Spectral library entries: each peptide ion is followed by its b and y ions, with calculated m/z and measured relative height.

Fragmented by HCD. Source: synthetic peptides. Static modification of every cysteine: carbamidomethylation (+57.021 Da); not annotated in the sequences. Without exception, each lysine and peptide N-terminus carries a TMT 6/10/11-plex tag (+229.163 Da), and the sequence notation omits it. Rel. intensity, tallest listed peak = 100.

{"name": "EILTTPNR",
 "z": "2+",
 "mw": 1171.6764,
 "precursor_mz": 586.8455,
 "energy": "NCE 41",
 "mz": [175.119,289.162,359.213,386.215,472.297,487.262,585.381,588.310,686.429,701.394,787.476,814.478],
 "height": [76,3,100,32,75,13,67,19,54,25,29,42],
 "ion": ["y1+","y2+","b1+","y3+","b2+","y4+","b3+","y5+","b4+","y6+","b5+","y7+"]}

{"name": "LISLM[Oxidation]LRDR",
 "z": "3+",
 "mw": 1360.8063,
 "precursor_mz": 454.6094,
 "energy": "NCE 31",
 "mz": [175.119,223.627,280.169,290.146,343.254,353.687,446.247,453.745,456.338,510.287,536.841,543.370,559.331,594.355,656.454,803.490],
 "height": [100,2,18,13,22,2,1,3,30,10,4,77,3,50,42,6],
 "ion": ["y1+","y3++","y4++","y2+","b1+","y5++","y3+","y7++","b2+","y8++","b7++","b3+","y4+","b8++","b4+","b5+"]}

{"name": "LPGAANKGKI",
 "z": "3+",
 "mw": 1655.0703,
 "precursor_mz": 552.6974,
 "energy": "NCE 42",
 "mz": [343.254,440.307,452.323,489.360,497.328,509.345,544.863,546.381,555.855,568.366,580.382,608.893,639.403,657.419,753.446,1017.682,1088.719,1216.778,1313.831],
 "height": [99,1,4,3,3,7,6,17,2,4,9,11,2,100,1,2,1,1,1],
 "ion": ["b1+","b2+","y4++","y2+","b3+","y5++","y6++","y3+","b7++","b4+","y7++","y8++","b5+","y9++","b6+","y5+","y6+","y8+","y9+"]}

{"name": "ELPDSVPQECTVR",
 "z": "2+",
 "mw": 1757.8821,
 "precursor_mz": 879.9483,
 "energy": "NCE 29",
 "mz": [175.119,274.187,359.213,472.297,535.266,569.350,664.308,684.377,700.846,771.409,870.477,889.420,988.488,1075.520,1095.588,1190.547,1224.631,1287.600,1400.684,1485.709,1584.778],
 "height": [14,2,54,90,14,2,2,61,7,12,63,56,7,73,2,3,8,100,29,2,7],
 "ion": ["y1+","y2+","b1+","b2+","y4+","b3+","y5+","b4+","y12++","b5+","b6+","y7+","y8+","y9+","b8+","y10+","b9+","y11+","y12+","b11+","b12+"]}

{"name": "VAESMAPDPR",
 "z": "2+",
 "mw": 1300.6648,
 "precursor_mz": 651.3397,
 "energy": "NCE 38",
 "mz": [175.119,272.172,329.239,400.276,529.318,616.350,747.391,818.428,1030.508],
 "height": [16,100,7,4,8,8,9,9,16],
 "ion": ["y1+","y2+","b1+","b2+","b3+","b4+","b5+","b6+","b8+"]}

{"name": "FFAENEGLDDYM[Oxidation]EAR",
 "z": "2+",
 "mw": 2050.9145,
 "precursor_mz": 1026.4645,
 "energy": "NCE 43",
 "mz": [175.119,246.156,375.199,377.239,522.234,524.307,595.344,685.297,724.387,838.430,967.472,1024.494,1137.578,1252.605,1367.632],
 "height": [62,81,13,100,2,63,35,1,33,17,11,13,2,3,5],
 "ion": ["y1+","y2+","y3+","b1+","y4+","b2+","b3+","y5+","b4+","b5+","b6+","b7+","b8+","b9+","b10+"]}

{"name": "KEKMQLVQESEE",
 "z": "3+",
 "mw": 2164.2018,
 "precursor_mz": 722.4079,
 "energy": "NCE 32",
 "mz": [148.060,277.103,294.218,358.739,364.135,537.368,587.428,602.888,621.236,666.917,716.471,723.459,772.994,837.023,901.544,945.060,1009.582],
 "height": [78,9,12,68,12,12,27,11,4,80,18,100,85,53,42,15,11],
 "ion": ["y1+","y2+","b1++","b2++","y3+","b3++","b1+","b4++","y5+","b5++","b2+","b6++","b7++","b8++","b9++","b10++","b11++"]}

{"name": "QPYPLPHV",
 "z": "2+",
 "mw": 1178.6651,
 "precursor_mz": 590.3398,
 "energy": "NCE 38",
 "mz": [255.145,352.198,358.229,455.282,465.282,531.800,562.335,618.345,715.398,822.451,828.482],
 "height": [65,95,96,9,2,4,6,99,14,3,100],
 "ion": ["y2+","y3+","b1+","b2+","y4+","b7++","y5+","b3+","b4+","y7+","b5+"]}

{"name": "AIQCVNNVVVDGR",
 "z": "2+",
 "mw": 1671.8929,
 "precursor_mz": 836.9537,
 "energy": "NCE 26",
 "mz": [175.119,232.140,301.207,347.167,414.291,446.236,542.350,545.304,644.373,702.381,758.416,801.449,872.458,915.492,971.527,1029.535,1128.603,1131.557,1227.672,1259.616,1326.740,1372.700,1441.767],
 "height": [5,100,25,8,24,6,13,6,2,9,4,10,8,6,6,7,12,9,10,15,5,12,34],
 "ion": ["y1+","y2+","b1+","y3+","b2+","y4+","b3+","y5+","y6+","b4+","y7+","b5+","y8+","b6+","y9+","b7+","b8+","y10+","b9+","y11+","b10+","y12+","b11+"]}

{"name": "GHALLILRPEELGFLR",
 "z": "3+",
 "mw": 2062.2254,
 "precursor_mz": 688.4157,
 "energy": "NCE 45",
 "mz": [175.119,212.629,248.147,287.192,288.203,304.690,361.232,417.774,424.251,435.271,492.293,495.288,552.366,605.377,608.372,615.354,665.414,721.456,729.935,734.420,784.980,786.477,814.988,820.498,834.540,863.462,960.515],
 "height": [95,21,31,24,11,45,16,4,66,9,16,100,5,27,80,4,7,44,14,22,4,6,14,4,12,8,51],
 "ion": ["y1+","b2++","b3++","b1+","y2+","b4++","b5++","b6++","b2+","y3+","y4+","b3+","b8++","y5+","b4+","y10++","b10++","b5+","b11++","y6+","y13++","b12++","b13++","y14++","b6+","y7+","y8+"]}

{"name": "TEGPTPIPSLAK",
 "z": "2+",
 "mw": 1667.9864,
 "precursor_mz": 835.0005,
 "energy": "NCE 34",
 "mz": [331.218,376.276,447.313,460.260,477.813,517.282,560.397,614.335,647.429,715.382,744.482,812.435,857.566,925.519,954.619,1055.666,1109.604,1152.719,1209.740,1222.688,1293.725,1338.783],
 "height": [23,34,21,48,1,26,8,4,4,33,100,2,3,34,26,3,2,6,10,2,3,2],
 "ion": ["b1+","y1+","y2+","b2+","y7++","b3+","y3+","b4+","y4+","b5+","y5+","b6+","y6+","b7+","y7+","y8+","b9+","y9+","y10+","b10+","b11+","y11+"]}

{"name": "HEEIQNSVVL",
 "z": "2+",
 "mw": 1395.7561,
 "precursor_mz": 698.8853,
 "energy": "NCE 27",
 "mz": [231.170,433.732,490.754,534.270,583.804,625.314,633.338,738.398,866.457,980.500,1067.532,1166.600],
 "height": [17,17,32,100,25,5,20,8,10,3,5,12],
 "ion": ["y2+","b5++","b6++","b7++","b8++","b3+","b9++","b4+","b5+","b6+","b7+","b8+"]}

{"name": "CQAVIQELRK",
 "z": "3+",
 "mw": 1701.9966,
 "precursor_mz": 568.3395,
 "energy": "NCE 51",
 "mz": [323.234,376.276,390.201,518.259,532.377,589.297,645.461,688.365,801.449,902.562,929.508,1015.646,1114.715,1185.752],
 "height": [5,43,53,100,2,96,4,44,9,2,2,4,2,2],
 "ion": ["y3++","y1+","b1+","b2+","y2+","b3+","y3+","b4+","b5+","y5+","b6+","y6+","y7+","y8+"]}